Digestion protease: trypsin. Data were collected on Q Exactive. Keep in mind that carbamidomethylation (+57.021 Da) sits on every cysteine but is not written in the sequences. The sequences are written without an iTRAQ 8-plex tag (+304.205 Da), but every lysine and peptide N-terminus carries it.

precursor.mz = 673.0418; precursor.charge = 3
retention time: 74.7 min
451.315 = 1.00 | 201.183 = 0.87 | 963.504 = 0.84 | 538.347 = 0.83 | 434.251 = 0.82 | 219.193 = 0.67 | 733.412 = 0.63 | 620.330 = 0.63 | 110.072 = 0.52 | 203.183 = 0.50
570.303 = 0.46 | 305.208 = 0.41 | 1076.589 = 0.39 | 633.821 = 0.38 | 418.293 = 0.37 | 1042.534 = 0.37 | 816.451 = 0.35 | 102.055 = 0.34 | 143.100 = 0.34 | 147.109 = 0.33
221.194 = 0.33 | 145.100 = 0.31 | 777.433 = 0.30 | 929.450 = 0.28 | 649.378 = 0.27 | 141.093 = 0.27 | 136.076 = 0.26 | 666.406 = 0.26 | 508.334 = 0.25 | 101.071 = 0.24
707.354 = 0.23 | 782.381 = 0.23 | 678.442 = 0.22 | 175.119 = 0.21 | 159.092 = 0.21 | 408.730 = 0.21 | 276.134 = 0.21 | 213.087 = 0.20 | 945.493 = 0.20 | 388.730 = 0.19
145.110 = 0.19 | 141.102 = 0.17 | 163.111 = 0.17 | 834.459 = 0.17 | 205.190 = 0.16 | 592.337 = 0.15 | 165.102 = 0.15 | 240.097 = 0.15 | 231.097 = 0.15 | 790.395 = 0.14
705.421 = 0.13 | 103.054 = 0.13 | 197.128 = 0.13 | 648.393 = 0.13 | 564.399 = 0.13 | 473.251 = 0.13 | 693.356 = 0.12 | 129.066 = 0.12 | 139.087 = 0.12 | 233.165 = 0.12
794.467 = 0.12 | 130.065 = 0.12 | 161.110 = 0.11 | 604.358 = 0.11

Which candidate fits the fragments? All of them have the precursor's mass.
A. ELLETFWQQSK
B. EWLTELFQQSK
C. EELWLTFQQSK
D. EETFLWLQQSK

Best fit: B

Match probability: 0.99
Fragment matches: 451.32 (y(1)), 963.50 (b(5)), 538.35 (y(2)), 434.25 (b(1)), 733.41 (b(3)), 620.33 (b(2)), 305.21 (tag ion), 1076.59 (b(6)), 816.45 (b(4)-H2O), 102.06 (imm. E), 777.43 (y(4)-NH3), 649.38 (y(3)-NH3), 666.41 (y(3)), 101.07 (imm. Q), 159.09 (imm. W), 945.49 (b(5)-H2O), 388.73 (y(4)-H2O++), 834.46 (b(4)), 592.34 (y(7)++), 705.42 (a(3)), 648.39 (y(3)-H2O), 794.47 (y(4))